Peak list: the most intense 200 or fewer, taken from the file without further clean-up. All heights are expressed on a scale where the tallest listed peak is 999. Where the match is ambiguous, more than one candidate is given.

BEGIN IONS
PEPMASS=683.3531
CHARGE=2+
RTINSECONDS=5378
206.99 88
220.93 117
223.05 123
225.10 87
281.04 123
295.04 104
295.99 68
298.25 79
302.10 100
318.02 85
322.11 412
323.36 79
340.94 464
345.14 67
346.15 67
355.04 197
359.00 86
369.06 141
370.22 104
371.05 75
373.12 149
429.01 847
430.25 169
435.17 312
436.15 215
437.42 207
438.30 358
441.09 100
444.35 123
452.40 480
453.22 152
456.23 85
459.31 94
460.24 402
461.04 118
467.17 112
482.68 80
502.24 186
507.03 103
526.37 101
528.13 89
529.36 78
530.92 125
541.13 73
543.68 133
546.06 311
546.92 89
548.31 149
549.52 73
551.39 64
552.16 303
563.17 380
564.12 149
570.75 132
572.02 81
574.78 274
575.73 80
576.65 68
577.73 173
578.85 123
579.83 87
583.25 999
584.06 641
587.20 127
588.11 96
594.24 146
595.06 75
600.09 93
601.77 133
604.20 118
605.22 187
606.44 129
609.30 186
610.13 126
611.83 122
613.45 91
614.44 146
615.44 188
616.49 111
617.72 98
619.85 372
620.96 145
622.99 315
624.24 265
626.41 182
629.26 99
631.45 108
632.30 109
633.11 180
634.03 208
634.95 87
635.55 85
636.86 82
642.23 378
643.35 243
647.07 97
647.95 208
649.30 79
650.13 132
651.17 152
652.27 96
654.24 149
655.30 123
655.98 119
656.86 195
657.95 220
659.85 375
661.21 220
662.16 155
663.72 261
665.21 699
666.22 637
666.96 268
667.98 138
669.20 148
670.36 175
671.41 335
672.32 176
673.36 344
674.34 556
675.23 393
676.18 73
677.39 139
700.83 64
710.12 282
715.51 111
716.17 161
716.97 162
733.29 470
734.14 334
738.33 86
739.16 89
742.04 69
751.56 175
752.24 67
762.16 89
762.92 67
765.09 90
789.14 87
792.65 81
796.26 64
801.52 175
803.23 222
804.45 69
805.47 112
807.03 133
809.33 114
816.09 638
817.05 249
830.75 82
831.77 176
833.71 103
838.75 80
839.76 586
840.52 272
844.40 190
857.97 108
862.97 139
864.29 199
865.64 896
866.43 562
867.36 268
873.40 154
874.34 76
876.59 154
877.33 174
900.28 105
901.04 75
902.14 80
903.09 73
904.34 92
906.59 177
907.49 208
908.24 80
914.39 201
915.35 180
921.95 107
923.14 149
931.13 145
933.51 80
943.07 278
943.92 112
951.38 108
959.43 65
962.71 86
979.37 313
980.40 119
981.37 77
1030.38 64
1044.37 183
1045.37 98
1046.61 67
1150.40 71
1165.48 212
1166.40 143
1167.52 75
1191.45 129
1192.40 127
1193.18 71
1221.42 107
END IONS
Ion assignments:
322.11 y2 +FR
435.17 y3 +L
563.17 y4 +Q
733.29 y6 +GL
864.29 y7 +M
979.37 y8 +D
1165.48 y9 +W
583.25 y9 2+
502.24 b4
633.11 b5 +M
803.23 b7 +GL
1044.37 b9 +QL
1191.45 b10 +F
369.06 b3-H2O
359.00 a3
674.34 parent-H2O 2+
564.12 y4 M+1
980.40 y8 M+1
1045.37 b9 M+1
1166.40 y9 M+1
Top hit: SLWDMGLQLFR
P(correct): 99%
Modifications: none
Formula: C63H96N16O16S
Monoisotopic mass: 1364.6911 Da
Error: +0.4 ppm
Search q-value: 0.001
Observed mass: 1364.692 Da
Order not shown by the fragments: S1-L2, G6-L7

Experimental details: Protein digestion was performed with trypsin. Precursors were fragmented using CID. The fragment scans are low resolution (about ±0.5 m/z).